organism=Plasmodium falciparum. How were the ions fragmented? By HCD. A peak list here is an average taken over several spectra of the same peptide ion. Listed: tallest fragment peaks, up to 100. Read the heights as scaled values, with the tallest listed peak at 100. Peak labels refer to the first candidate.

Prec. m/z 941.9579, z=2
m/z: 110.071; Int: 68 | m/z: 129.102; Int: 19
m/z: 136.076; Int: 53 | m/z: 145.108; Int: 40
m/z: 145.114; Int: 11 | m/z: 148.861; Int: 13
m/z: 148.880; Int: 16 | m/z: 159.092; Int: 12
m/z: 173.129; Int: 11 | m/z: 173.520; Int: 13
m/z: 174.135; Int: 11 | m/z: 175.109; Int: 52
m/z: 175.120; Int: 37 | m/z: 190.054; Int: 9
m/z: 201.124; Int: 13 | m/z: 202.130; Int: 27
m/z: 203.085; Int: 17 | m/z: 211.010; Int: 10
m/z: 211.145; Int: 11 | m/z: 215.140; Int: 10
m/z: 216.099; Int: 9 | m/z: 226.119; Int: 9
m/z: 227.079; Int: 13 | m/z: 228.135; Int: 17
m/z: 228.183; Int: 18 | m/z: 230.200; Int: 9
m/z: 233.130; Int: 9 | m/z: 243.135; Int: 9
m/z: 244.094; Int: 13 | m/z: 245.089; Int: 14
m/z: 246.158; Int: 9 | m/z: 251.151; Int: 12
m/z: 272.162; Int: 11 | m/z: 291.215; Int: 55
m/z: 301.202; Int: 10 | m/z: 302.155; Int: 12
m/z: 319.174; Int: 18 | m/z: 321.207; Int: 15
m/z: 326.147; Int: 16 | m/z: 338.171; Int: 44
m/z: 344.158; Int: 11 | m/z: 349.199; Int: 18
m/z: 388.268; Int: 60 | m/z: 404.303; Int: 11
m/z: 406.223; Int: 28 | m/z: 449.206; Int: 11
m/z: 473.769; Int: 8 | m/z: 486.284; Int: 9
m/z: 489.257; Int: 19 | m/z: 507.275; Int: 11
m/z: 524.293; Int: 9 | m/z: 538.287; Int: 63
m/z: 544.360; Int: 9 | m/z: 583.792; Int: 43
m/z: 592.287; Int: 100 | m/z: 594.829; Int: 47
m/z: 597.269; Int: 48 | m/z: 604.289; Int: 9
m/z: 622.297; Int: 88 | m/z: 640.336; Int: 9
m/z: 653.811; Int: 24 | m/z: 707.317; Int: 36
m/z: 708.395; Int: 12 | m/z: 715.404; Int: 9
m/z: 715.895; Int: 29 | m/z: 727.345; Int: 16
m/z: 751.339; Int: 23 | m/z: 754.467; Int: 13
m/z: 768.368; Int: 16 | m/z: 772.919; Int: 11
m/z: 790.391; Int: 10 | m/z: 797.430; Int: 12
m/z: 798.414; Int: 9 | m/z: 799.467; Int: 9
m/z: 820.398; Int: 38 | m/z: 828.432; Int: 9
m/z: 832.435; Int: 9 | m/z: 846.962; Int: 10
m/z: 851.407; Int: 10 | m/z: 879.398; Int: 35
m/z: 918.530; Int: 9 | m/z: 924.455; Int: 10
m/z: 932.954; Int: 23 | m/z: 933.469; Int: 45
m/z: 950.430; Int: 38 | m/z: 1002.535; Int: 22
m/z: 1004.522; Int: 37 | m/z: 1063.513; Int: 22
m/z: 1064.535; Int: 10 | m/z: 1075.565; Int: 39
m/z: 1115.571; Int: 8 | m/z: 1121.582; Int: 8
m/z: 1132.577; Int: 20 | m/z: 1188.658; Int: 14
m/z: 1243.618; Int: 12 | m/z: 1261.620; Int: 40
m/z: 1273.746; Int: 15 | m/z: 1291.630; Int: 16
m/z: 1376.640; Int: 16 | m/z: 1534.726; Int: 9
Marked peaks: 175.120 is y1, 319.174 is y3, 592.287 is y5, 707.317 is y6, 820.398 is y7, 1004.522 is y9, 1132.577 is y10, 1261.620 is y11, 1376.640 is y12, 1534.726 is y14, 202.130 is b1, 349.199 is b2, 406.223 is b3, 507.275 is b4, 622.297 is b5, 751.339 is b6, 879.398 is b7, 950.430 is b8, 1063.513 is b9, 1291.630 is b11, 1243.618 is y11-H2O, 489.257 is b4-H2O, 604.289 is b5-H2O, 174.135 is a1, 321.207 is a2, 851.407 is a7, 932.954 is prec-H2O^2+, 145.108 is cleaved tag, 933.469 is prec-H2O^2+ 13C, 1064.535 is b9 13C
Best match: (itraq4)-GFGTDEQAIIDC(cam)LGSR [confident]
Theoretical neutral mass: 1881.9013 Da
Order taken from the database: C12-L13, G14-S15